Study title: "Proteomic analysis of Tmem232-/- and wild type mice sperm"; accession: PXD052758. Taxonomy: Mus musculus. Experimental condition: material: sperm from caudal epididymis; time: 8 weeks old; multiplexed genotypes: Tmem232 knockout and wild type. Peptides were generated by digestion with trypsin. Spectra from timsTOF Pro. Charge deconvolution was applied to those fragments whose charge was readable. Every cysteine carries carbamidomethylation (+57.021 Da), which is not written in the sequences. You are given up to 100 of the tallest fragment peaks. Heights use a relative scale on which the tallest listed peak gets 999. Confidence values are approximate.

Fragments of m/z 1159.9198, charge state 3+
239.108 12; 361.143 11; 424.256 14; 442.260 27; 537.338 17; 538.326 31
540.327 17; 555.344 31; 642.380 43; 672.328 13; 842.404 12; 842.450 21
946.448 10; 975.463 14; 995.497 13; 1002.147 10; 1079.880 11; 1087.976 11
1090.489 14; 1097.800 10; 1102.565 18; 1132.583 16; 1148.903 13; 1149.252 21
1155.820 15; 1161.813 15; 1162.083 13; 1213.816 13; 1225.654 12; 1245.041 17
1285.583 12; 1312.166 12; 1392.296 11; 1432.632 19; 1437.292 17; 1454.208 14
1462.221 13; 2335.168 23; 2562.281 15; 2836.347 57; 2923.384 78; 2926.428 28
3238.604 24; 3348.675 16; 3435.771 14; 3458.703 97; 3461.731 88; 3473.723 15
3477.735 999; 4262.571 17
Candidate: QLSLISGCGNLAEAVEGAVHIQECVPENLELK (confidence 60%) or none of these (confidence 40%)
Measured neutral mass: 3476.738 Da
Interpreted peaks: 3477.735 is prec, 2923.384 is y27, 2836.347 is y26, 642.380 is b6, 538.326 is b5-17, 555.344 is b5, 442.260 is b4, 2335.168 is y21, 842.450 is y7, 537.338 is b5-18, 1132.583 is y20^2, 2562.281 is y23, 424.256 is b4-18, 1462.221 is y27^2, 995.497 is b20-17^2, 842.404 is b8-17